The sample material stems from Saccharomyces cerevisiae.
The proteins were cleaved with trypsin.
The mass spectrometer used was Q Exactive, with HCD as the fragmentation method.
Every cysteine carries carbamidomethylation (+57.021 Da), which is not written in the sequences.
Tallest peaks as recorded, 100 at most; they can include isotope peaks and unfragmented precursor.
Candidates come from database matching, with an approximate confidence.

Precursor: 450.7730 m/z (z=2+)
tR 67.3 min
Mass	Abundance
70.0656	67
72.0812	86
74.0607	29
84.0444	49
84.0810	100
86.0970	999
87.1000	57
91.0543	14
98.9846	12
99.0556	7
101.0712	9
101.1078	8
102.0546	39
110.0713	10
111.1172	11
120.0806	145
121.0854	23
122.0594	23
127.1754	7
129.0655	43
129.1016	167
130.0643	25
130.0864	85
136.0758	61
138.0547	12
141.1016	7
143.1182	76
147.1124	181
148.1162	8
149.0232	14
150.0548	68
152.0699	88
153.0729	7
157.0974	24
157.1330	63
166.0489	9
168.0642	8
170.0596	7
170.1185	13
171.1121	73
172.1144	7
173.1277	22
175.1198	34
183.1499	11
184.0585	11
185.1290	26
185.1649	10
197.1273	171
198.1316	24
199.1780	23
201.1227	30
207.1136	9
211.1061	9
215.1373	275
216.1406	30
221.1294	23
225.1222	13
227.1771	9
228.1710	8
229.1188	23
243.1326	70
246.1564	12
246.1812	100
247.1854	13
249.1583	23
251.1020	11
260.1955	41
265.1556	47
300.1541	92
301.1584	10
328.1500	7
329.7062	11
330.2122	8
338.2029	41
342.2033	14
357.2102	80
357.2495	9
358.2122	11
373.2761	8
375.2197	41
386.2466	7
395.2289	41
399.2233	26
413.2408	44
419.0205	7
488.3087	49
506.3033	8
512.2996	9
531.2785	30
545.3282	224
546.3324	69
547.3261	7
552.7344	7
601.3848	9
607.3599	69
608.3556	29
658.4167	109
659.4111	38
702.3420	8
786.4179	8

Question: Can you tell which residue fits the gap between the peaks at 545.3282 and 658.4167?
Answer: The spacing of 113.0885 matches leucine or isoleucine (L/I), whose residue mass is 113.0841.

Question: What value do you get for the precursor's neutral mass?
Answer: Applying (m/z − 1.00728) × 2 yields 899.531 Da.

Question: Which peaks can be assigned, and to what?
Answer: y1 +K 147.1124, y2 +V 246.1812, y3 +E 375.2197, y4 +I 488.3087, y5 +G 545.3282, y6 +L 658.4167, y6²⁺ 329.7062, y7²⁺ +I 386.2466, b2 +EI 243.1326, b4 +LG 413.2408, y1-H2O 129.1016, y1-NH3 130.0864, y2-H2O 228.1710, y3-H2O 357.2102, b2-H2O 225.1222, b3-H2O 338.2029, b4-H2O 395.2289, a1 102.0546, a2 215.1373, internal-LG-CO 143.1182, internal-LG 171.1121, internal-IL-CO 199.1780, internal-EV-CO 201.1227, internal-EV-H2O 211.1061, internal-IL 227.1771, internal-EV 229.1188, internal-GIE 300.1541, internal-IEV 342.2033, internal-GIEV 399.2233, immonium V 72.0812, immonium E-H2O 84.0444, immonium K-NH3 84.0810, immonium L/I 86.0970, immonium K 101.1078, immonium L/I iso1 87.1000, y1 iso1 148.1162, internal-LG iso1 172.1144, a2 iso1 216.1406, y2 iso1 247.1854, internal-GIE iso1 301.1584, y3-H2O iso1 358.2122, y5 iso1 546.3324

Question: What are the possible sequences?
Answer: EILGIEVK
ID confidence: 0.99
Alternative assignments: none

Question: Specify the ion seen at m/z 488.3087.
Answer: m/z 488.3087 is identified as y4, representing the last 4 residues (IEVK), charge 1+.

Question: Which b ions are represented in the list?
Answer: b2 and b4.

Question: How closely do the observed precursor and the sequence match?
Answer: m/z (calc) = 450.7737; error = -1.5 ppm.